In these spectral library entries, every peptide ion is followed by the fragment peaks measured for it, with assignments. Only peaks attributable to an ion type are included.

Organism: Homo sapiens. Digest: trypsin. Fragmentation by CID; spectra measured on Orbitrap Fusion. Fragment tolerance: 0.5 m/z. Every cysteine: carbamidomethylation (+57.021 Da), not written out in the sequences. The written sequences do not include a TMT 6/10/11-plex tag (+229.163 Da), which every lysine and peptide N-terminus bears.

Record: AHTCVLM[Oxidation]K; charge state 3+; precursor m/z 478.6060
318.74 15 y3 2+
341.42 15 b4-H2O 2+
350.38 44 b4 2+
376.28 36 y1
399.95 100 b5 2+
448.68 13 y5 2+
456.26 41 b6 2+
472.76 63 prec-H2O 3+
498.99 12 y6 2+
523.31 48 y2
524.28 16 y2 isotope
529.78 19 b7 2+
636.34 39 y3
637.31 14 y3 isotope
699.27 5 b4
735.30 11 y4
798.29 10 b5
799.33 4 b5 isotope
Match confidence: 99%